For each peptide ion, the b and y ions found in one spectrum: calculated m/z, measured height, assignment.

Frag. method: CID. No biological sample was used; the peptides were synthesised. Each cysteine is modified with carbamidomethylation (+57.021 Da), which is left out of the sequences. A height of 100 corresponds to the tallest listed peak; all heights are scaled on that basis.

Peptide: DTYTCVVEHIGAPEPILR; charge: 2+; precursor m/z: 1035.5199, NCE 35
(852.494,100)(y8) (724.435,50)(y6) (1102.637,44)(y10) (1218.546,39)(b10)
(1231.679,36)(y11) (965.578,35)(y9) (1105.462,30)(b9) (1330.748,27)(y12)
(978.006,26)(y17^2) (498.340,26)(y4) (1346.604,26)(b12) (795.427,25)(y14^2)
(795.472,25)(y7) (1275.567,14)(b11) (845.951,9)(y15^2) (1572.700,9)(b14)
(927.483,7)(y16^2) (1429.816,6)(y13) (968.403,5)(b8) (839.360,5)(b7)
(722.332,4)(b13^2) (481.193,4)(b4) (740.292,4)(b6) (1895.921,3)(b17)
(1589.847,3)(y14) (835.380,2)(b15^2) (715.412,2)(y13^2) (1782.837,1)(b16)
(641.224,1)(b5) (551.822,1)(y10^2) (1690.895,1)(y15) (627.382,1)(y5)
(786.854,1)(b14^2) (380.145,1)(b3) (609.777,1)(b10^2) (1443.657,1)(b13)
(948.464,1)(b17^2) (665.878,1)(y12^2) (616.343,1)(y11^2) (401.287,1)(y3)
(1669.753,1)(b15) (553.235,1)(b9^2) (483.293,1)(y9^2) (638.287,1)(b11^2)
(288.203,1)(y2) (1853.958,1)(y16)

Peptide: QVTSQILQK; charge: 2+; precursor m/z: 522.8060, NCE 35
(817.478,100)(y7) (409.243,92)(y7^2) (501.340,77)(y4) (388.255,72)(y3)
(716.430,48)(y6) (275.171,48)(y2) (629.398,42)(y5) (228.134,26)(b2)
(898.499,21)(b8) (770.441,14)(b7) (916.546,12)(y8) (657.357,10)(b6)
(358.719,9)(y6^2) (416.214,9)(b4) (329.182,6)(b3) (544.273,3)(b5)
(315.203,2)(y5^2) (147.113,1)(y1) (251.173,1)(y4^2)

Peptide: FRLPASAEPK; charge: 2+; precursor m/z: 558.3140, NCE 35
(872.462,100)(b8) (244.166,36)(y2) (743.420,9)(b7) (812.451,6)(y8)
(699.367,5)(y7) (304.177,4)(b2) (672.383,3)(b6) (585.351,2)(b5)
(417.261,2)(b3) (531.277,2)(y5) (436.735,1)(b8^2) (372.214,1)(b7^2)
(444.245,1)(y4) (485.261,1)(b9^2) (602.314,1)(y6) (373.208,1)(y3)
(484.780,1)(y9^2) (514.314,1)(b4) (969.515,1)(b9) (406.729,1)(y8^2)
(336.695,1)(b6^2) (350.187,1)(y7^2) (968.552,1)(y9) (293.179,1)(b5^2)
(266.142,1)(y5^2)

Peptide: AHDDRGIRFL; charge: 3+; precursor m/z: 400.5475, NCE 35
(438.756,100)(y7^2) (439.157,100)(b4) (496.270,91)(y8^2) (381.243,32)(y6^2)
(324.130,25)(b3) (534.770,23)(b9^2) (209.103,21)(b2) (383.186,17)(b7^2)
(564.799,16)(y9^2) (326.644,5)(b6^2) (605.377,4)(y5) (298.133,3)(b5^2)
(132.102,3)(y1) (279.170,2)(y2) (435.271,1)(y3) (461.236,1)(b8^2)
(548.355,1)(y4) (303.192,1)(y5^2) (652.280,1)(b6) (218.139,1)(y3^2)
(595.258,1)(b5) (765.364,1)(b7) (220.082,1)(b4^2) (761.478,1)(y6)
(876.505,1)(y7)

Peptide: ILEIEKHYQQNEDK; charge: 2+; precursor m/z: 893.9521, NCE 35
(820.899,100)(b13^2) (1061.465,87)(y8) (924.406,41)(y7) (1189.560,31)(y9)
(1026.562,23)(b8) (716.347,23)(y11^2) (780.868,21)(y12^2) (1154.620,21)(b9)
(1318.602,20)(y10) (356.218,17)(b3) (763.386,14)(b12^2) (837.410,13)(y13^2)
(761.342,13)(y6) (598.345,13)(b5) (1282.679,13)(b10) (633.284,10)(y5)
(726.440,9)(b6) (505.225,8)(y4) (698.865,8)(b11^2) (469.302,7)(b4)
(1525.765,7)(b12) (1396.722,6)(b11) (1431.686,5)(y11) (595.283,4)(y9^2)
(659.805,4)(y10^2) (863.499,3)(b7) (1560.729,3)(y12) (641.843,3)(b10^2)
(1640.792,3)(b13) (262.140,2)(y2) (391.182,2)(y3) (531.236,2)(y8^2)
(577.814,1)(b9^2) (1673.813,1)(y13) (432.253,1)(b7^2)

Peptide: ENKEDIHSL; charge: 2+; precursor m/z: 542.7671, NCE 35
(469.277,100)(y4) (477.220,59)(b8^2) (478.246,56)(y8^2) (616.257,47)(b5)
(356.193,30)(y3) (433.704,30)(b7^2) (713.346,29)(y6) (219.134,26)(y2)
(584.304,18)(y5) (251.119,18)(b4^2) (421.224,17)(y7^2) (866.400,14)(b7)
(841.441,13)(y7) (729.341,9)(b6) (501.230,5)(b4) (357.177,5)(y6^2)
(244.093,3)(b2) (372.188,2)(b3) (953.432,1)(b8) (235.142,1)(y4^2)
(955.484,1)(y8) (365.174,1)(b6^2)

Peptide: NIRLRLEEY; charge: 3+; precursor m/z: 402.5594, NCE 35
(512.799,100)(b8^2) (182.081,11)(y1) (448.277,6)(b7^2) (489.772,4)(y7^2)
(383.756,3)(b6^2) (384.235,3)(b3) (327.214,1)(b5^2) (311.124,1)(y2)
(546.314,1)(y8^2) (440.166,1)(y3) (228.134,1)(b2) (553.250,1)(y4)
(249.163,1)(b4^2) (192.621,1)(b3^2) (497.319,1)(b4) (709.352,1)(y5)
(355.179,1)(y5^2) (411.721,1)(y6^2) (822.436,1)(y6)

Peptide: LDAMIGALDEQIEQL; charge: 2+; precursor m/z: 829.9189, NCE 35
(785.423,100)(b8) (1115.558,87)(y10) (987.499,67)(y8) (672.339,65)(b7)
(874.415,62)(y7) (544.280,48)(b5) (1270.635,38)(b12) (1228.642,34)(y11)
(1399.677,24)(b13) (431.196,21)(b4) (1157.551,21)(b11) (1029.492,21)(b10)
(630.346,19)(y5) (900.450,18)(b9) (759.388,18)(y6) (389.203,13)(y3)
(300.155,11)(b3) (1058.536,11)(y9) (1430.720,9)(y13) (601.301,8)(b6)
(502.287,7)(y4) (260.160,7)(y2) (1359.682,7)(y12) (1527.736,1)(b14)
(1545.746,1)(y14) (229.118,1)(b2)

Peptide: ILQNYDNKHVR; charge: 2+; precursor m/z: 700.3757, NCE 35
(653.384,100)(y5) (411.246,92)(y3) (643.834,85)(y10^2) (1045.517,76)(y8)
(587.292,75)(y9^2) (768.411,64)(y6) (931.474,45)(y7) (1173.576,31)(y9)
(1225.632,29)(b10) (747.367,21)(b6) (539.341,19)(y4) (989.505,17)(b8)
(274.187,17)(y2) (523.262,16)(y8^2) (355.234,13)(b3) (632.340,12)(b5)
(469.277,10)(b4) (227.175,7)(b2) (861.410,6)(b7) (613.320,6)(b10^2)
(327.196,2)(y5^2) (466.241,2)(y7^2) (1126.564,2)(b9) (1286.660,1)(y10)
(495.256,1)(b8^2)

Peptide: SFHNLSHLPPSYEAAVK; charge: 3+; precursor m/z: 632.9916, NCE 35
(481.253,100)(y9^2) (936.469,44)(b8) (961.499,39)(y9) (468.738,29)(b8^2)
(864.446,16)(y8) (412.196,16)(b7^2) (517.264,10)(b9^2) (517.298,10)(y5)
(823.385,8)(b7) (432.727,5)(y8^2) (537.795,3)(y10^2) (767.393,2)(y7)
(755.360,2)(b13^2) (599.294,2)(b5) (686.326,2)(b6) (606.325,2)(y11^2)
(388.255,2)(y4) (372.167,2)(b3) (875.931,1)(b16^2) (790.878,1)(b14^2)
(1074.583,1)(y10) (609.307,1)(b11^2) (680.361,1)(y6) (706.383,1)(y13^2)
(486.210,1)(b4) (690.838,1)(b12^2) (246.181,1)(y2) (235.108,1)(b2)
(317.218,1)(y3) (1033.521,1)(b9) (343.666,1)(b6^2) (384.200,1)(y7^2)
(1211.642,1)(y11) (300.150,1)(b5^2) (259.153,1)(y5^2) (1130.574,1)(b10)
(243.608,1)(b4^2) (1298.674,1)(y12) (1411.758,1)(y13) (194.631,1)(y4^2)
(1380.670,1)(b12)